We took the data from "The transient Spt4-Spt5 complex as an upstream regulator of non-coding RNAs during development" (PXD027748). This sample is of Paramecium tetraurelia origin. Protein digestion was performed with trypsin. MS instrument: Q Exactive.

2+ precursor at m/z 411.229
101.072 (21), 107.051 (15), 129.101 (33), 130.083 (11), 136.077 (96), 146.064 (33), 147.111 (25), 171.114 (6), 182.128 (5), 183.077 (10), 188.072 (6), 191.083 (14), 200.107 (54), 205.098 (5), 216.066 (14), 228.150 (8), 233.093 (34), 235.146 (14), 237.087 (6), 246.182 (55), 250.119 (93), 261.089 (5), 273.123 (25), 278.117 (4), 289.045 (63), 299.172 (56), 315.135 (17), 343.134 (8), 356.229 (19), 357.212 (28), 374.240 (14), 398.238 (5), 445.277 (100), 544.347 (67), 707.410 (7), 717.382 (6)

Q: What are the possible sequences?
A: NYVAQVK
Probability: 0.99

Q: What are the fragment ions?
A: 101.072 = imm. Q, 129.101 = y1-H2O, 136.077 = imm. Y, 147.111 = y1, 171.114 = int(VA), 246.182 = y2, 250.119 = a2, 261.089 = b2-NH3, 278.117 = b2, 299.172 = int(VAQ), 356.229 = y3-H2O, 357.212 = y3-NH3, 374.240 = y3, 398.238 = int(VAQV), 445.277 = y4, 544.347 = y5, 707.410 = y6

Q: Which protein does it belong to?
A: Adenosylhomocysteinase (GSPATT00004317001, A0BCF6), residues 187 to 193.

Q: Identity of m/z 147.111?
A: At m/z 147.111 the ion is y1, which denotes the last residue (K), charge 1+.

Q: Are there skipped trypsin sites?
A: No missed cleavages.